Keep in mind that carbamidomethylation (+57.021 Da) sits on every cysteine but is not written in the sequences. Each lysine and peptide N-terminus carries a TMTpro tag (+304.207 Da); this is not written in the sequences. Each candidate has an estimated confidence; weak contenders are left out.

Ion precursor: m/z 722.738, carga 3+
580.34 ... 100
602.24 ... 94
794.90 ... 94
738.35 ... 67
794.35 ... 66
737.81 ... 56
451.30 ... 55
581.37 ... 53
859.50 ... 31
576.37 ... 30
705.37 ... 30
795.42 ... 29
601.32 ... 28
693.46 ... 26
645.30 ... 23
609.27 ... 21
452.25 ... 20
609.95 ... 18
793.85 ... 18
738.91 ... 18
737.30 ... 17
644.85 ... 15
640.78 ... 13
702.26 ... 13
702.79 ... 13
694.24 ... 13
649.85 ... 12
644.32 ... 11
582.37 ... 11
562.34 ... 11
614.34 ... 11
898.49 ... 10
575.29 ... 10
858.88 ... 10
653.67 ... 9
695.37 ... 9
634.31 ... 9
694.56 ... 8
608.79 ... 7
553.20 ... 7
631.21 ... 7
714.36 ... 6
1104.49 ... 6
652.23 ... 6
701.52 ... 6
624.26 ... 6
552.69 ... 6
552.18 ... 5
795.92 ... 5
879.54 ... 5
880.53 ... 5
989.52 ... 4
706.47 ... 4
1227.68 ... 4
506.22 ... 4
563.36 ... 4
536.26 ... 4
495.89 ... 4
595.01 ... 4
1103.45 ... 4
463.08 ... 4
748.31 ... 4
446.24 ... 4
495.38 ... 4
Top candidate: CAPILEDLADAIEK, 0.99
Elemental formula: C83[13C]14H162N18[15N]4O30S; Bonds covered: 8 of 13; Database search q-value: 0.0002; Protein's organism: Streptomyces formicae; Neutral mass: 2165.192 Da
Fragment annotation: 451.30 y(1), 580.34 y(2), 693.46 y(3), 879.54 y(5), 536.26 b(2), 859.50 b(5), 1103.45 b(7), 609.27 b(8)²⁺, 644.85 b(9)²⁺, 737.81 b(11)²⁺, 794.35 b(12)²⁺, 858.88 b(13)²⁺, 562.34 y(2)-H2O, 452.25 y(1) iso1

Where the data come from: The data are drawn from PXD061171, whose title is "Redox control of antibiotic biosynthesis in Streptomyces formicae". Organism: Streptomyces formicae. Sample conditions: material: whole-cell biomass; medium: SFM agar; time: 5 days growth. Peptides were produced with trypsin as the protease. Instrument and fragmentation method: Orbitrap Eclipse, CID. Fragment m/z values are accurate only to about 0.5.